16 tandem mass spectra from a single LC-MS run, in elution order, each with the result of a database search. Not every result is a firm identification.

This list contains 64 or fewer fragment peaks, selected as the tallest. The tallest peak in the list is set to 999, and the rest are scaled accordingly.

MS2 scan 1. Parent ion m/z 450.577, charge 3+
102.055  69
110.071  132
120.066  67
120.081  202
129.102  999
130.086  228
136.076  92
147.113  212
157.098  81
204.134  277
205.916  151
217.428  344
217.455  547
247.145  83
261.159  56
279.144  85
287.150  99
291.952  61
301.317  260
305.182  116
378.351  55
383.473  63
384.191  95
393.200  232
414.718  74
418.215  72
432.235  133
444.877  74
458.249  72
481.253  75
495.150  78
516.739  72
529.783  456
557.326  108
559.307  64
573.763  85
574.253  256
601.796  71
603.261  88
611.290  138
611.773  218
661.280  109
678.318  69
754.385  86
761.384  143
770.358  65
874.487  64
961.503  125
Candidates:
1) KYPSLANRN(+0.98)GTK, 90%
2) KYPSLAN(+0.98)RNGTK, 10%
Theoretical neutral mass: 1348.7099 Da; Order not shown by the fragments: K1-Y2, S4-L5, A6-N9, G10-T11
Marked peaks (first sequence): 129.102 [y1-H2O], 130.086 [y1-NH3], 136.076 [imm Y], 147.113 [y1], 305.182 [y3], 481.253 [y9++], 529.783 [y10++], 761.384 [y7], 961.503 [y9]

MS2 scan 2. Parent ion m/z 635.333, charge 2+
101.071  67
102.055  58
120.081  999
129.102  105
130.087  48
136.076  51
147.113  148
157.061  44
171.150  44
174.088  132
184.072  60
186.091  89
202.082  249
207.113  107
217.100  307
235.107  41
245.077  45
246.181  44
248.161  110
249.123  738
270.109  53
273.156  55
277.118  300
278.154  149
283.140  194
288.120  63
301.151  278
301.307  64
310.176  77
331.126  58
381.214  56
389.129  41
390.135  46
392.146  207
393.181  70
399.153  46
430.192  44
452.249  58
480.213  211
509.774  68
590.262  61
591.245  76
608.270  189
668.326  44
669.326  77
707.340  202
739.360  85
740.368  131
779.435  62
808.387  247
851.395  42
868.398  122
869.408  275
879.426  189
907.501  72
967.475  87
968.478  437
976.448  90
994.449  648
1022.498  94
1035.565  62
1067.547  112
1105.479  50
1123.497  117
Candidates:
1) AYQQFLRDTK, 65%
2) something else, 35%
Marked peaks: 101.071 [imm Q], 120.081 [imm F], 129.102 [y1-H2O], 130.087 [y1-NH3], 136.076 [imm Y], 147.113 [y1], 207.113 [a2], 217.100 [b2-H2O], 235.107 [b2], 248.161 [y2], 381.214 [y6-H2O++], 509.774 [y8-NH3++], 779.435 [y6], 907.501 [y7], 1022.498 [b8], 1035.565 [y8]

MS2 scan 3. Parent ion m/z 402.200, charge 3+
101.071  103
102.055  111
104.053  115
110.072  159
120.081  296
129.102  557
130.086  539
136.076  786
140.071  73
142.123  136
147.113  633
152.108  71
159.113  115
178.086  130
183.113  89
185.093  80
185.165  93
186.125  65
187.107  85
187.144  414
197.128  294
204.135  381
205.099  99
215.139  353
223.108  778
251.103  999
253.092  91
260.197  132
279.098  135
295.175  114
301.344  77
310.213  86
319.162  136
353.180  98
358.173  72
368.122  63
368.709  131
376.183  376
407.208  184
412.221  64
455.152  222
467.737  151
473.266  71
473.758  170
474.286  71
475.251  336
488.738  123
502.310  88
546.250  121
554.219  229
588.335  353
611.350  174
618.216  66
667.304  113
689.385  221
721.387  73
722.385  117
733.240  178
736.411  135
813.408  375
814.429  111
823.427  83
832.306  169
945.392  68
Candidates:
1) LN(+0.98)YSDHDVIK, 99%
Theoretical neutral mass: 1203.5772 Da; Order not shown by the fragments: S4-D5, D7-V8
Marked peaks: 110.072 [imm H], 129.102 [y1-H2O], 130.086 [y1-NH3], 136.076 [imm Y], 147.113 [y1], 260.197 [y2], 368.122 [int(DHD)], 407.208 [y7++], 455.152 [int(SDHD)], 474.286 [y4], 488.738 [y8++], 546.250 [y9++], 611.350 [y5], 813.408 [y7], 945.392 [b8]

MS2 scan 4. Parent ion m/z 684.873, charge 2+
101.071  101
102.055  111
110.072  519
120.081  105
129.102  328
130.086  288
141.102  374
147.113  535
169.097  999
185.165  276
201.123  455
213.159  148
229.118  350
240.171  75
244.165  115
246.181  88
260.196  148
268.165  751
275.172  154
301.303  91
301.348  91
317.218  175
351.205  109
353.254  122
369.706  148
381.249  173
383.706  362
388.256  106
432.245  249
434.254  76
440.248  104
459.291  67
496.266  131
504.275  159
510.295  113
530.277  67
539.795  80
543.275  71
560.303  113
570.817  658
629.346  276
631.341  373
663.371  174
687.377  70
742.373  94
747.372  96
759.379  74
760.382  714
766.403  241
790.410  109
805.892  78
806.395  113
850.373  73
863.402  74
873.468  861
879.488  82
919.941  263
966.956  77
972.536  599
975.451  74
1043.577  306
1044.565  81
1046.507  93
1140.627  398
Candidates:
1) VEPAVIEAQN(+0.98)AVK, 99%
Theoretical neutral mass: 1367.7296 Da; Order not shown by the fragments: V1-E2
Marked peaks: 101.071 [imm Q], 102.055 [imm E], 129.102 [y1-H2O], 130.086 [y1-NH3], 141.102 [int(PA-CO)], 147.113 [y1], 169.097 [int(PA)], 185.165 [int(VI-CO)], 201.123 [a2], 213.159 [int(VI)], 229.118 [b2], 246.181 [y2], 268.165 [int(PAV)], 317.218 [y3], 381.249 [int(PAVI)], 432.245 [y4], 510.295 [int(PAVIE)], 543.275 [y5-NH3], 560.303 [y5], 570.817 [y11++], 631.341 [y6], 742.373 [y7-H2O], 760.382 [y7], 873.468 [y8], 972.536 [y9], 1043.577 [y10], 1140.627 [y11]

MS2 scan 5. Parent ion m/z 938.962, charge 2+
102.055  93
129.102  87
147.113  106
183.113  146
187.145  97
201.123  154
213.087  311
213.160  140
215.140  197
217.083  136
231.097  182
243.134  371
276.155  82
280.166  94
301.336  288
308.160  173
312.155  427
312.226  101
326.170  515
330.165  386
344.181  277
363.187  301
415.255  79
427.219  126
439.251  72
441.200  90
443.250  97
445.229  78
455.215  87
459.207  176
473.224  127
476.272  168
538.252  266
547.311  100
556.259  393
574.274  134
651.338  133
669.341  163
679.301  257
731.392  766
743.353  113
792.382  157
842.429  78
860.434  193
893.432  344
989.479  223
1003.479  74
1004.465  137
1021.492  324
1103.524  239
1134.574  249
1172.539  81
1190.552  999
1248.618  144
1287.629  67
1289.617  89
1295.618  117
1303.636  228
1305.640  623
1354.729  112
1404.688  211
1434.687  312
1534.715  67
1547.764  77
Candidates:
1) ISELEGNLQTLRN(+0.98)SNST, 50%
2) ISELEGNLQTLRNSN(+0.98)ST, 45%
Marked peaks (first sequence): 102.055 [y1-H2O], 183.113 [b2-H2O], 201.123 [b2], 312.155 [b3-H2O], 330.165 [b3], 415.255 [a4], 443.250 [b4], 459.207 [int(SELE)], 679.301 [y6], 743.353 [b7], 792.382 [y7], 893.432 [y8], 1003.479 [y9-H2O], 1004.465 [y9-NH3], 1021.492 [y9], 1134.574 [y10], 1248.618 [y11], 1287.629 [y12-H2O], 1305.640 [y12], 1354.729 [b12], 1434.687 [y13], 1547.764 [y14]

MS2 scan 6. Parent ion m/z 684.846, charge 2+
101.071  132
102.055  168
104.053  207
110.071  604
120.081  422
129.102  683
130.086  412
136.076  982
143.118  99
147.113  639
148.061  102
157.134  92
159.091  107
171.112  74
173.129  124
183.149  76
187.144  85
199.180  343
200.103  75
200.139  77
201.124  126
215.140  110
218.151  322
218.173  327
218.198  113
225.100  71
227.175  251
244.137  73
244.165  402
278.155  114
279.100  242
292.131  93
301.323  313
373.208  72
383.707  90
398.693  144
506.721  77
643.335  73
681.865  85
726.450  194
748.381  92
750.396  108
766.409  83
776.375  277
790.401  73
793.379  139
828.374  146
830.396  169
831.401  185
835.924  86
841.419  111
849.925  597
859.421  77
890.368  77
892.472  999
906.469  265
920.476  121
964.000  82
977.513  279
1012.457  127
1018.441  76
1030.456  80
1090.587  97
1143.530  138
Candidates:
1) IGEHTPSALAIME, 75%
2) something else, 25%
Marked peaks: 102.055 [imm E], 104.053 [imm M], 110.071 [imm H], 143.118 [a2], 148.061 [y1], 171.112 [b2], 279.100 [y2], 793.379 [b8], 906.469 [b9], 977.513 [b10], 1090.587 [b11]

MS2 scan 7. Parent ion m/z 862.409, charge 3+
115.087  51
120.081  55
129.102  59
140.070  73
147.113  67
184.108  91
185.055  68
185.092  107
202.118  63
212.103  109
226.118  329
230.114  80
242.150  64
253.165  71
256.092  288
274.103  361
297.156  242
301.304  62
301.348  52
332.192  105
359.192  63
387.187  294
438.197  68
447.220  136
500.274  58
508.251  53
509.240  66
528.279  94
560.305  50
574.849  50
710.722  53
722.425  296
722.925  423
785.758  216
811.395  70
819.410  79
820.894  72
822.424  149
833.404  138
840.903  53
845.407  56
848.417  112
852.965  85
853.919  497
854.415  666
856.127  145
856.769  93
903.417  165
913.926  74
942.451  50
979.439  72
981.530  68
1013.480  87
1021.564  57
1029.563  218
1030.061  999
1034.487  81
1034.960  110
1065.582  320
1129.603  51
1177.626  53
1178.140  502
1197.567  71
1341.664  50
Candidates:
1) DSALIQMADGNQSQLAMNHLN(+0.98)GQK, 98%
Theoretical neutral mass: 2584.2010 Da; Order not shown by the fragments: D1-A3, A8-D9, G10-Q12, S13-L15, N18-H19, G22-Q23
Marked peaks: 129.102 [y1-H2O], 147.113 [y1], 185.055 [b2-H2O], 256.092 [b3-H2O], 274.103 [b3], 332.192 [y3], 359.192 [a4], 387.187 [b4], 447.220 [y4], 500.274 [b5], 560.305 [y5], 811.395 [y7], 820.894 [y15++], 913.926 [y17++], 942.451 [y8], 979.439 [y18++], 1013.480 [y9], 1034.487 [y19-H2O++], 1034.960 [y19-NH3++], 1341.664 [y12]

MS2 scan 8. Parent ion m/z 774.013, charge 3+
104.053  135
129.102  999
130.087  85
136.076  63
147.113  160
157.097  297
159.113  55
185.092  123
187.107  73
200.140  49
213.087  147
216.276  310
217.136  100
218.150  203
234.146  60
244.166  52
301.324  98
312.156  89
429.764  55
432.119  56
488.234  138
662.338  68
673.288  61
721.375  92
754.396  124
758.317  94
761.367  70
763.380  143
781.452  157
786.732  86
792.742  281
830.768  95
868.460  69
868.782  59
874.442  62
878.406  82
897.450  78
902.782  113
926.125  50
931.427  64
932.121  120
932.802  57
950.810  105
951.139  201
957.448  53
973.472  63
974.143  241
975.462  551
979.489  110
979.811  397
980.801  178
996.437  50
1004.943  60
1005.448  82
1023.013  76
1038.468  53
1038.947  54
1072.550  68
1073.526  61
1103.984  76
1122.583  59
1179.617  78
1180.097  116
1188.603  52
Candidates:
1) DPVQCSRD(-18.01)VM(+15.99)ICPDTSLEDAK, 30%
2) DPVQCS(-18.01)RDVM(+15.99)ICPDTSLEDAK, 10%
3) something else, 60%
Marked peaks (first sequence): 104.053 [imm M], 129.102 [y1-H2O], 130.087 [y1-NH3], 147.113 [y1], 185.092 [a2], 200.140 [y2-H2O], 213.087 [b2], 218.150 [y2], 312.156 [b3], 488.234 [y9++], 662.338 [y6], 673.288 [b12++], 763.380 [y7], 878.406 [y8], 957.448 [y9-H2O], 975.462 [y9], 996.437 [y18-NH3++], 1004.943 [y18++], 1005.448 [y18++ M+1]

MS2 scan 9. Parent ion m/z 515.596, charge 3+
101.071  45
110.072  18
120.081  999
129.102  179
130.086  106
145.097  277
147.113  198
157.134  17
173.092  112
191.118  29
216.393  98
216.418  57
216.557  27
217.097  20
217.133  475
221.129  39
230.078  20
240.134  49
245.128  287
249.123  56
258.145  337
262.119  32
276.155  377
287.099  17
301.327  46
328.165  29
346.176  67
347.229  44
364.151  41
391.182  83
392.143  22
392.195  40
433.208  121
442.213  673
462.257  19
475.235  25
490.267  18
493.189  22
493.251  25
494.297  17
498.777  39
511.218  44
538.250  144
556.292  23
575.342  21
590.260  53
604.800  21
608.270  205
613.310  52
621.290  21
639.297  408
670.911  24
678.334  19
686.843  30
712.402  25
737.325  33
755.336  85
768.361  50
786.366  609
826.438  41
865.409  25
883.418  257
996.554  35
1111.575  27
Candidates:
1) TAFNDGLNHLDSLK, 99%
Theoretical neutral mass: 1543.7631 Da; Order not shown by the fragments: T1-A2, G6-L7, S12-L13
Marked peaks: 110.072 [imm H], 120.081 [imm F], 129.102 [y1-H2O], 130.086 [y1-NH3], 145.097 [a2], 147.113 [y1], 173.092 [b2], 287.099 [int(NDG)], 347.229 [y3], 462.257 [y4], 490.267 [y9-NH3++], 498.777 [y9++], 556.292 [y10++], 575.342 [y5], 604.800 [y11-NH3++], 613.310 [y11++], 678.334 [y12-NH3++], 686.843 [y12++], 712.402 [y6], 826.438 [y7], 996.554 [y9], 1111.575 [y10]

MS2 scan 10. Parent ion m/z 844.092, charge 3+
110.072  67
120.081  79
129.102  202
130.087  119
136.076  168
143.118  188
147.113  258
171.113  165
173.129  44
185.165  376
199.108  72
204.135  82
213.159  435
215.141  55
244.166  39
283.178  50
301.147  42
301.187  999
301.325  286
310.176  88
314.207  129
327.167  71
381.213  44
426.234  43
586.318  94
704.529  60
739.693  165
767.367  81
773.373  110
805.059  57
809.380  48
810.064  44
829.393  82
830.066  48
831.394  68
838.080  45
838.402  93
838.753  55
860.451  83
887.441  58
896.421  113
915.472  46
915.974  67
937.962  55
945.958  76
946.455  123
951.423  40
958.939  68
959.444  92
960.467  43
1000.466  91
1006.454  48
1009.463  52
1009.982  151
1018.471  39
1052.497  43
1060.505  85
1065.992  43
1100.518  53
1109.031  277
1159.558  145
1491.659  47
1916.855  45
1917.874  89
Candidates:
1) VLTPTQVM(+15.99)NRP(+15.99)SSISWDGLDPGK, 45%
2) VLTPTQVM(+15.99)NRPSSISW(+15.99)DGLDPGK, 25%
3) something else, 30%
Marked peaks (first sequence): 129.102 [y1-H2O], 130.087 [y1-NH3], 143.118 [int(GL-CO)], 147.113 [y1], 171.113 [int(GL)], 185.165 [a2], 199.108 [int(TP)], 204.135 [y2], 213.159 [b2], 215.141 [int(LT)], 283.178 [y3-H2O], 301.187 [y3], 314.207 [b3], 327.167 [int(PTQ)], 426.234 [int(PTQV)], 586.318 [y6], 739.693 [y20+++], 773.373 [y21+++], 838.080 [p-H2O+++], 896.421 [y16++], 915.472 [b16++], 915.974 [b16++ M+1], 945.958 [y17++], 946.455 [y17++ M+1], 1009.982 [y18++], 1060.505 [y19++], 1100.518 [y20-NH3++], 1109.031 [y20++], 1159.558 [y21++]

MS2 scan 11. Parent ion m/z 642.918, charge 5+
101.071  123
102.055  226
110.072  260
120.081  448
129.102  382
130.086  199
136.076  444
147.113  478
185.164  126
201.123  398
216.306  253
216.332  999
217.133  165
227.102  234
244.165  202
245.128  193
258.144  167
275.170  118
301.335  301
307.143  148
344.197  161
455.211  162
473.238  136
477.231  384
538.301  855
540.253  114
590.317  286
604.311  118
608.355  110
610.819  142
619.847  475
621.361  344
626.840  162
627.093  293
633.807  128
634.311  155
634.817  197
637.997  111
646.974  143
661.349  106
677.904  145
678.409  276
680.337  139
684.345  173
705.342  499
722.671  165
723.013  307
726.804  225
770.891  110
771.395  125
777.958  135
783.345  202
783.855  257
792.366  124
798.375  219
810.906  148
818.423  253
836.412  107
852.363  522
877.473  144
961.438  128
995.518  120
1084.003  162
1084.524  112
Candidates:
1) DRWINAGHEEDELKPFVEPELDISDQK via the M+1 peak, 90%
Theoretical neutral mass: 3208.5313 Da; Order not shown by the fragments: D1-E9, E10-E12, K14-E18, P19-E20, S24-D25
Marked peaks: 101.071 [imm Q], 102.055 [imm E], 110.072 [imm H], 120.081 [imm F], 129.102 [y1-H2O], 130.086 [y1-NH3], 147.113 [y1], 258.144 [y2-NH3], 275.170 [y2], 344.197 [int(PFV)], 455.211 [int(VEPE)], 473.238 [int(PFVE)], 477.231 [y4], 540.253 [b9++], 590.317 [y5], 705.342 [y6], 722.671 [b18+++], 726.804 [b12++], 783.345 [b13++], 818.423 [y7]

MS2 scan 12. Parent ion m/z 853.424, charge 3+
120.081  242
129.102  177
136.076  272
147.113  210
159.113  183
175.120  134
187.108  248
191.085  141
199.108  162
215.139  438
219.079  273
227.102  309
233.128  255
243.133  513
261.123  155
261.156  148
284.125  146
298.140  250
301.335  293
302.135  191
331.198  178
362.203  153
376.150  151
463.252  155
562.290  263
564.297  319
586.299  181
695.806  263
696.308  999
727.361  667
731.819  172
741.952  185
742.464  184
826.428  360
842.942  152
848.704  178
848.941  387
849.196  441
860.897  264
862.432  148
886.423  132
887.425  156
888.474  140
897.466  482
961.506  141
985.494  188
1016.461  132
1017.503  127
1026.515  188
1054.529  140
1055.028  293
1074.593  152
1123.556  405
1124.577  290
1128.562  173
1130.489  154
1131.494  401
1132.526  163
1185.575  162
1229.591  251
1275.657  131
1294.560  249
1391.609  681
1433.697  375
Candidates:
1) VSDFGLSRVIEDDPEAVYTTTGGK via the M+2 peak, 99%
Theoretical neutral mass: 2555.2391 Da; Order not shown by the fragments: V1-S2, G5-R8, E11-D13
Marked peaks: 120.081 [imm F], 129.102 [y1-H2O], 136.076 [imm Y], 147.113 [y1], 159.113 [a2], 187.108 [b2], 261.156 [y3], 284.125 [b3-H2O], 298.140 [int(PEA)], 302.135 [b3], 362.203 [y4], 463.252 [y5], 562.290 [y11++], 564.297 [y6], 727.361 [y7], 826.428 [y8], 862.432 [b8], 897.466 [y9], 961.506 [b9], 1017.503 [y19-NH3++], 1026.515 [y10], 1054.529 [y20++], 1055.028 [y20++ M+1], 1074.593 [b10], 1123.556 [y11], 1185.575 [y22++], 1433.697 [b13]

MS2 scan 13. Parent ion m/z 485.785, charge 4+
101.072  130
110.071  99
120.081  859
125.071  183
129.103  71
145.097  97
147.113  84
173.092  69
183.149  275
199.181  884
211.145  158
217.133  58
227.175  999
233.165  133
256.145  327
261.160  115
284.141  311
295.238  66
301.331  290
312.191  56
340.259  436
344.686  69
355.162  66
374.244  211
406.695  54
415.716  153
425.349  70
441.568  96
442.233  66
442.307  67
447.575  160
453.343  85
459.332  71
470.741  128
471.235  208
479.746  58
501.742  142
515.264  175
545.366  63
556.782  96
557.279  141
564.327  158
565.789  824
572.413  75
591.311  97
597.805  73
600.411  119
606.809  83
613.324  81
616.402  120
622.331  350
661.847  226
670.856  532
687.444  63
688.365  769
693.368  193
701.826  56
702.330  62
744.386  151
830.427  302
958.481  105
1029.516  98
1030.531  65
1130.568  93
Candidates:
1) LLLLFPLTAQHENFRK, 99%
Theoretical neutral mass: 1939.1044 Da; Order not shown by the fragments: N13-R15
Marked peaks: 101.072 [imm Q], 110.071 [imm H], 120.081 [imm F], 129.103 [y1-H2O], 145.097 [int(TA-CO)], 147.113 [y1], 173.092 [int(TA)], 183.149 [int(PL-CO)], 199.181 [a2], 211.145 [int(PL)], 217.133 [y3-NH3++], 227.175 [b2], 233.165 [int(LF-CO)], 261.160 [int(LF)], 312.191 [int(PLT)], 340.259 [b3], 374.244 [int(LLF)], 415.716 [y6++], 425.349 [a4], 447.575 [y11+++], 453.343 [b4], 470.741 [y7-H2O++], 471.235 [y7-NH3++], 479.746 [y7++], 515.264 [y8++], 556.782 [y9-H2O++], 557.279 [y9-NH3++], 564.327 [y4], 565.789 [y9++], 572.413 [a5], 600.411 [b5], 613.324 [y10-H2O++], 622.331 [y10++], 661.847 [y11-H2O++], 670.856 [y11++], 693.368 [y5], 744.386 [y12++], 830.427 [y6], 958.481 [y7], 1029.516 [y8], 1130.568 [y9]

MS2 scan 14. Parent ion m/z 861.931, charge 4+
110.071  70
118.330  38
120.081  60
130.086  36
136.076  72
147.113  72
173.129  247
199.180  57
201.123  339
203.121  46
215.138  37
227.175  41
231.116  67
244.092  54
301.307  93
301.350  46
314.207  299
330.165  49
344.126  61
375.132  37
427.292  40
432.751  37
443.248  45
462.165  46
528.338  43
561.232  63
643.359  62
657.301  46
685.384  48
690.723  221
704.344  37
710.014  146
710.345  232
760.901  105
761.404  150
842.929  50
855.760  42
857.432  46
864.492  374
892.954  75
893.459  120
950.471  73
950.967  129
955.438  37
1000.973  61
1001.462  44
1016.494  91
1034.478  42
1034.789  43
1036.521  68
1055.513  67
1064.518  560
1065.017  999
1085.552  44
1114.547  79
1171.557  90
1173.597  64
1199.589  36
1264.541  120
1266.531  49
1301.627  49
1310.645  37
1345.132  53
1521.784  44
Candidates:
1) SLLLTDISMENVPMDTYPIHHGDPSYRTLK via the M+1 peak, 75%
2) SLLLTDISMEN(+0.98)VPMDTYPIHHGDPSYRTLK, 10%
Marked peaks (first sequence): 110.071 [imm H], 130.086 [y1-NH3], 136.076 [imm Y], 147.113 [y1], 173.129 [a2], 199.180 [int(LL-CO)], 201.123 [b2], 215.138 [int(LT)], 227.175 [int(LL)], 244.092 [int(EN)], 314.207 [b3], 330.165 [int(LTD)], 344.126 [int(PMD)], 375.132 [int(MEN)], 427.292 [b4], 432.751 [y7++], 443.248 [int(LLTD)], 462.165 [int(SMEN)], 528.338 [b5], 643.359 [b6], 710.014 [y18+++], 710.345 [y18+++ M+1], 760.901 [y13++], 761.404 [y13++ M+1], 857.432 [p-NH3++++], 864.492 [y7], 892.954 [y15++], 893.459 [y15++ M+1], 950.471 [y16++], 950.967 [y16++ M+1], 1055.513 [y18-H2O++], 1064.518 [y18++], 1065.017 [y18++ M+1], 1085.552 [b10-H2O], 1173.597 [y10], 1199.589 [b11-H2O], 1310.645 [y11]

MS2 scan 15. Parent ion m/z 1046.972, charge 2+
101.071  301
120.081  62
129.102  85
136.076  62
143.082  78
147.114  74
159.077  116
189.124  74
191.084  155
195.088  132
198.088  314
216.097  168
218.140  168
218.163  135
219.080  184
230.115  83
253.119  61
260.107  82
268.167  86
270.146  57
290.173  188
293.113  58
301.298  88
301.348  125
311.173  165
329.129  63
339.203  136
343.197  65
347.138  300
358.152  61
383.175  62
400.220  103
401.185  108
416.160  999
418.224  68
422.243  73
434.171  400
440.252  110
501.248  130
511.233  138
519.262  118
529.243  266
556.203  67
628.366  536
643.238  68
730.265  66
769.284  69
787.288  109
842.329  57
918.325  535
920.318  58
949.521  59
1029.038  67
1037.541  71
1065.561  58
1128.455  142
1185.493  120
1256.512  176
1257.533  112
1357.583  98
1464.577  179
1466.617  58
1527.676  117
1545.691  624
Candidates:
1) SMQSIPCMSHSSGMPLGATGL via the M+1 peak, 90%
Theoretical neutral mass: 2090.9257 Da; Order not shown by the fragments: S1-M2, P6-M14, P15-L16, G17-A18, G20-L21
Marked peaks: 101.071 [imm Q], 159.077 [int(TG)], 189.124 [y2], 191.084 [a2], 198.088 [int(QS-H2O)], 216.097 [int(QS)], 219.080 [b2], 230.115 [int(GAT)], 260.107 [int(MQ)], 268.167 [int(PLG)], 290.173 [y3], 329.129 [b3-H2O], 339.203 [int(PLGA)], 343.197 [y4-H2O], 347.138 [b3], 400.220 [y5-H2O], 401.185 [int(SIPC)], 416.160 [b4-H2O], 418.224 [y5], 434.171 [b4], 440.252 [int(PLGAT)], 529.243 [b5-H2O], 556.203 [int(PCMSH)], 628.366 [y7], 643.238 [int(PCMSHS)], 1464.577 [b14], 1527.676 [y16-H2O], 1545.691 [y16]

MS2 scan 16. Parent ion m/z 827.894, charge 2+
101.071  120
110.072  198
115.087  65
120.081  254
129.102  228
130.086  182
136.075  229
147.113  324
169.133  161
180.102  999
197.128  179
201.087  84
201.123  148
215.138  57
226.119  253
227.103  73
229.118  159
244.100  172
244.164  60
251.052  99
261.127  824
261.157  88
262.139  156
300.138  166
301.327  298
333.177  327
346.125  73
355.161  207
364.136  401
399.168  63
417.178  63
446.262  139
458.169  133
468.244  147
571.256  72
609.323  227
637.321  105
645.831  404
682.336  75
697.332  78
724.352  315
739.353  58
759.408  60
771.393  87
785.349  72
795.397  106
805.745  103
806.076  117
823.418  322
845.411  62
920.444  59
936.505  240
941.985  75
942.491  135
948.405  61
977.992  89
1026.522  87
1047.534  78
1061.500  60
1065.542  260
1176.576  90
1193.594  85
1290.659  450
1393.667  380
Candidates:
1) LM(+15.99)CPQEIVDYIADK via the M+1 peak, 90%
Theoretical neutral mass: 1652.7790 Da; Order not shown by the fragments: L1-M2
Marked peaks: 101.071 [imm Q], 129.102 [y1-H2O], 130.086 [y1-NH3], 136.075 [imm Y], 147.113 [y1], 197.128 [b2-CH4SO], 226.119 [int(PQ)], 251.052 [int(M(+15.99)C)], 261.127 [b2], 262.139 [y2], 300.138 [b3-CH4SO], 333.177 [y3], 346.125 [b3-H2O], 355.161 [int(PQE)], 364.136 [b3], 446.262 [y4], 458.169 [int(CPQE)], 468.244 [int(PQEI)], 609.323 [y5], 637.321 [y11-NH3++], 645.831 [y11++], 682.336 [int(PQEIVD)], 697.332 [y12++], 724.352 [y6], 795.397 [p-CH4SO++], 823.418 [y7], 936.505 [y8], 1047.534 [y9-H2O], 1065.542 [y9], 1176.576 [y10-NH3], 1193.594 [y10], 1290.659 [y11], 1393.667 [y12]

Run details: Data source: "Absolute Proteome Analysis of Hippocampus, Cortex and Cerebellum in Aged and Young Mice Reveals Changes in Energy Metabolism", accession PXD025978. The sample derives from Mus musculus. Conditions of this sample: strain: C57BL/10J; extract: SDS lysate, MED FASP LysC and trypsin digest. Proteolysis was carried out with trypsin. Tandem mass spectra were obtained on Q Exactive HF by means of HCD fragmentation.